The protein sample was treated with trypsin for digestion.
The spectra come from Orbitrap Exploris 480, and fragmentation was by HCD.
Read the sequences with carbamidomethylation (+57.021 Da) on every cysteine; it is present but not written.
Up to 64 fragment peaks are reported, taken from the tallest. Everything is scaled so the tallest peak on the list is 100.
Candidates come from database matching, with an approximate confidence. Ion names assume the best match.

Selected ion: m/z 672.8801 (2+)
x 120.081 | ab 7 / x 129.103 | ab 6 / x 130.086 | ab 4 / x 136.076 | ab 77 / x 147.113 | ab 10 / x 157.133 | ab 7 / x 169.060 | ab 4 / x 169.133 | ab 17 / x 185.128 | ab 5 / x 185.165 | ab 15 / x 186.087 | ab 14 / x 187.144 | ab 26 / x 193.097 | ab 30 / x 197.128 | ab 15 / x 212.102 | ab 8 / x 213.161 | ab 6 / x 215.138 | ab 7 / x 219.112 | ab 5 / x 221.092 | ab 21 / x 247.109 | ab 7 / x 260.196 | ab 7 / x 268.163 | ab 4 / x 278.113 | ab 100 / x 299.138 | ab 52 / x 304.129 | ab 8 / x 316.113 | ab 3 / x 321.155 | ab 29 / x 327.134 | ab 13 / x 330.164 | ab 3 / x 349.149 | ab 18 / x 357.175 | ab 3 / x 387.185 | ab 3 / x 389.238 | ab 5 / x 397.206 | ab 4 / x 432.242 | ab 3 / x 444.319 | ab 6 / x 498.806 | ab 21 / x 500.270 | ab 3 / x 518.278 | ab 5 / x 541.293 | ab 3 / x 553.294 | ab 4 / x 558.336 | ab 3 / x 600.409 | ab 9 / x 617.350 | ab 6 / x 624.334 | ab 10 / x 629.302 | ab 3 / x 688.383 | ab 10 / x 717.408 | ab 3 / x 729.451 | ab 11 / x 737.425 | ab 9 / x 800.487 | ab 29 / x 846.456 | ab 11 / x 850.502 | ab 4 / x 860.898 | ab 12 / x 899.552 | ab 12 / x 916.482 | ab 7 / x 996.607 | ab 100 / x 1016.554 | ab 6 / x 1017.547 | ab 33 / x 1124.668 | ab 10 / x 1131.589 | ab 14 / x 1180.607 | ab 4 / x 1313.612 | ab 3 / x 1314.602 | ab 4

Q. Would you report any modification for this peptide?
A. No, nothing to report.

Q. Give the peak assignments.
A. y1+ +K at 147.113, y2+ +L at 260.196, y4+ +AI at 444.319, y6+ +GV at 600.409, y7+ +E at 729.451, y8+ +A at 800.487, y9+ +V at 899.552, y10+ +P at 996.607, y10++ at 498.806, y12+ +GA at 1124.668, b2+ +GY at 221.092, b3+ +G at 278.113, b4+ +A at 349.149, y1-H2O+ at 129.103, y1-NH3+ at 130.086, a2+ at 193.097, a4+ at 321.155, internal-AI-CO at 157.133, internal-PV-CO at 169.133, internal-AI at 185.128, internal-PV at 197.128, internal-APV at 268.163, internal-VAEG at 357.175, internal-PVAE at 397.206, internal-PVAEGV at 553.294, Imm-Y at 136.076

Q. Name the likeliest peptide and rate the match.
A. GYGAPVAEGVAILK
Assignment confidence: secure